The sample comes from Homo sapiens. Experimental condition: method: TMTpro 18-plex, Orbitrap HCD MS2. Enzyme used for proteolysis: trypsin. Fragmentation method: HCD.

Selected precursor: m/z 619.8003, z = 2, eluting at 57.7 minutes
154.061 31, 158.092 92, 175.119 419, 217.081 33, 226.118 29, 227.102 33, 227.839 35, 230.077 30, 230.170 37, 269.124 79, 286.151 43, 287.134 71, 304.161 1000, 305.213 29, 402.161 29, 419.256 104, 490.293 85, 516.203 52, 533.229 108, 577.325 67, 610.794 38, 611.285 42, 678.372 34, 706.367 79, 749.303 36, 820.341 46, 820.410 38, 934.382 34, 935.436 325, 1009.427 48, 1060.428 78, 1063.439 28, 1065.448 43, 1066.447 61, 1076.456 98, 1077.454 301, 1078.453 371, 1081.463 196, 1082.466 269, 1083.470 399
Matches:
  (+304.21)-NASENDER (very high, 99%)
PTMs: a TMTpro tag on the N-terminus | Chemical formula: C42[13C]7H80N14[15N]2O21 | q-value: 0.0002 | Source protein: Activity-dependent neuroprotector homeobox protein (ADNP, Q9H2P0) | Organism: Homo sapiens | Measured neutral mass: 1237.586 Da | Order taken from the database: none
Annotation:
ion	m/z
y2	304.161
y1	175.119
b6	935.436
y4	533.229
b1	419.256
y1-NH3	158.092
b2	490.293
b4	706.367
y2-NH3	287.134
b3	577.325
y4-NH3	516.203
y7	820.341
y2-H2O	286.151
precursor-NH3(2+)	611.285
b5	820.410
precursor-H2O(2+)	610.794
y6	749.303
a4	678.372
internal SE	217.081
internal ND	230.077
tag ion	305.213
y3-NH3	402.161